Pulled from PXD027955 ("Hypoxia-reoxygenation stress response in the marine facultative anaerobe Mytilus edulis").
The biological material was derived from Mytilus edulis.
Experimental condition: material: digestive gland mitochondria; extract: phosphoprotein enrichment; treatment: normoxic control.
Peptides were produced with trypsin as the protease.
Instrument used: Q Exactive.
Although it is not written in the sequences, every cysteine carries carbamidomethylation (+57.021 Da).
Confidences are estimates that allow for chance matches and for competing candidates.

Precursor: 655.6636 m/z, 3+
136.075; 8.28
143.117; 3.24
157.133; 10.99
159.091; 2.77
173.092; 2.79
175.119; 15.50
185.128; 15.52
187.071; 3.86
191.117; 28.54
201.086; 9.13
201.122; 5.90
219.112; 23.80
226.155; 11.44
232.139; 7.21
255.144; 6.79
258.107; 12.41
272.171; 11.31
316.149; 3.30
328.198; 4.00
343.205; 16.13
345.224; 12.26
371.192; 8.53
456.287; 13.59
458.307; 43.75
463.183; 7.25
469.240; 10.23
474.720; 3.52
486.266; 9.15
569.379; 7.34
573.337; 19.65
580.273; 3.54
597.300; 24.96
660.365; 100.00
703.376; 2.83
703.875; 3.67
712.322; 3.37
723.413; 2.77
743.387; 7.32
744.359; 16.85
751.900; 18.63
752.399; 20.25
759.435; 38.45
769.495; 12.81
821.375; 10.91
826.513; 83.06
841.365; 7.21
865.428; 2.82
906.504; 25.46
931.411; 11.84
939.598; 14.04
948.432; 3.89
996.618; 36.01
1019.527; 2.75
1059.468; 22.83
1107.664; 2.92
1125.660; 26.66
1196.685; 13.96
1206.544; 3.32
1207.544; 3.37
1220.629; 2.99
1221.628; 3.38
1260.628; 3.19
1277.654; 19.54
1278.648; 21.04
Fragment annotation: {"175.119": "y1", "232.139": "y2", "345.224": "y3", "458.307": "y4", "573.337": "y5", "660.365": "y6", "759.435": "y7", "906.504": "y8", "1220.629": "y11", "1277.654": "y12", "703.376": "y13++", "751.900": "y14++", "219.112": "b2", "463.183": "b4", "931.411": "b9", "1059.468": "b10", "1206.544": "b11", "328.198": "y3-NH3", "1260.628": "y12-NH3", "743.387": "y14-NH3++", "865.428": "y16-NH3++", "191.117": "a2", "173.092": "AE-CO internal", "187.071": "GE internal", "201.086": "AE internal", "226.155": "PK internal", "258.107": "EQ internal", "316.149": "SDI internal", "469.240": "PKGGE internal", "597.300": "PKGGEQ internal", "703.875": "y13++ isotope", "752.399": "y14++ isotope", "1207.544": "b11 isotope", "1221.628": "y11 isotope", "1278.648": "y12 isotope"}
Best match: FAEDPKGGEQFVSDILGR [0.99]
PTMs: none | Chemical formula: C87H133N23O29 | Calculated monoisotopic mass: 1963.9640 Da | Mass error: +2.5 ppm | Bonds covered: 14 of 17 | Precursor neutral mass: 1963.969 Da | Stretches of unproven order: F1-A2, E3-D4, G8-E9